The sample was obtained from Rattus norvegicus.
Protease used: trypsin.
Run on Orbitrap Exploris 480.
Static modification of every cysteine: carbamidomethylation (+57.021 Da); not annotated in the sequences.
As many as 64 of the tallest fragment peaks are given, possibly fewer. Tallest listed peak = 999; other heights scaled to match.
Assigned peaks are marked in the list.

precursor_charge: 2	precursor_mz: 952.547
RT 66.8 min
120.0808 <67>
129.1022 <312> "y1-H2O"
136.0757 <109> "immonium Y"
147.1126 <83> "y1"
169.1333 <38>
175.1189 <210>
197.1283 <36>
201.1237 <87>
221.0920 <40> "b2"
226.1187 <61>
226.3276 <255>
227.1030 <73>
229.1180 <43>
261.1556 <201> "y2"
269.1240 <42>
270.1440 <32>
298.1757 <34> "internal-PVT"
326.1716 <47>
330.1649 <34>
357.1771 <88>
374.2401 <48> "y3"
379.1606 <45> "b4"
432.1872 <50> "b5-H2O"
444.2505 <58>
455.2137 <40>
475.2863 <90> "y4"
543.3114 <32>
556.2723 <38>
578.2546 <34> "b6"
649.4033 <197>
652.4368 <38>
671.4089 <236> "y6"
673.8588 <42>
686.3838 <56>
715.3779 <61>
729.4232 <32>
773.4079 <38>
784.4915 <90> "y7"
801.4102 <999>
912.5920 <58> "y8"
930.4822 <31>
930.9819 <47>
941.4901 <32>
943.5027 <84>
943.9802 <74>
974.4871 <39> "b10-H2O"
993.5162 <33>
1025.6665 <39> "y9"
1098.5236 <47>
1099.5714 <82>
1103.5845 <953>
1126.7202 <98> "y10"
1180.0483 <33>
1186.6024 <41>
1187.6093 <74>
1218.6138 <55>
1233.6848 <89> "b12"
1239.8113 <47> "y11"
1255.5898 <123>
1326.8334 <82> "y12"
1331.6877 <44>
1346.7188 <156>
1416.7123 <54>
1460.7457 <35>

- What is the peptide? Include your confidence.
  YGGTAQSLTLKLPVTINK
Certainty: 99%
Probable second peptide in the scan: SVKEVTEVAPEVEIPSSAKEDLLTASK (3+, m/z 952.84): b5 543.3114, b7 773.4079, b9 943.5027, y13 1346.7188